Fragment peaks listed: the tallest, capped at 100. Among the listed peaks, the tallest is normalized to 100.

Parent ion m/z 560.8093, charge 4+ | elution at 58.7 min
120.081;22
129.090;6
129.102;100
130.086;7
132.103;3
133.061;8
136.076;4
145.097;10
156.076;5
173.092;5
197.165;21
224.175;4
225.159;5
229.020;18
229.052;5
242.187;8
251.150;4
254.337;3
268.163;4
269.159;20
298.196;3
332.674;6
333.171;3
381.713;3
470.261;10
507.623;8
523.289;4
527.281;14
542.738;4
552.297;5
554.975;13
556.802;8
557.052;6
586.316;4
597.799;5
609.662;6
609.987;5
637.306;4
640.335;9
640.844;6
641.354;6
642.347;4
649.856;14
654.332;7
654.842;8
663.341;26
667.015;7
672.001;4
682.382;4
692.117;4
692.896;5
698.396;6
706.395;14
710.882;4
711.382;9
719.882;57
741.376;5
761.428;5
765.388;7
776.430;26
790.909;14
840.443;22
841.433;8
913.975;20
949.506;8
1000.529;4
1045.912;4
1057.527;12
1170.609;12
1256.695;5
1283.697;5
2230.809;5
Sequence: KITAFVVERGFGGITHGPPEK
Confidence: 0.99
Modified residues: none
Elemental formula: C103H162N28O28
Precursor mass error: -1.4 ppm
Bonds covered: 10 of 20
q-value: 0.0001
Protein's organism: Homo sapiens
Neutral mass: 2239.208 Da
Assigned peaks: imm F at 120.081, y1-H2O at 129.102, y1-NH3 at 130.086, b2-H2O at 224.175, b2-NH3 at 225.159, b2 at 242.187, y6²⁺ at 332.674, y4 at 470.261, y5 at 527.281, y17³⁺ at 609.662, y19³⁺ at 667.015, y14²⁺ at 741.376, y7 at 765.388, y15²⁺ at 790.909, y16²⁺ at 840.443, y17²⁺ at 913.975, y18²⁺ at 949.506

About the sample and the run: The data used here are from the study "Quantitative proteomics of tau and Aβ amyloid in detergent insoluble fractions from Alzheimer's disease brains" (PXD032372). Sampled organism(s): Homo sapiens. Conditions of this sample: material: frontal cortex; clinical group: Alzheimer's disease. For digestion, Lys-N was used. Tandem mass spectra were obtained on Orbitrap Eclipse by means of HCD fragmentation.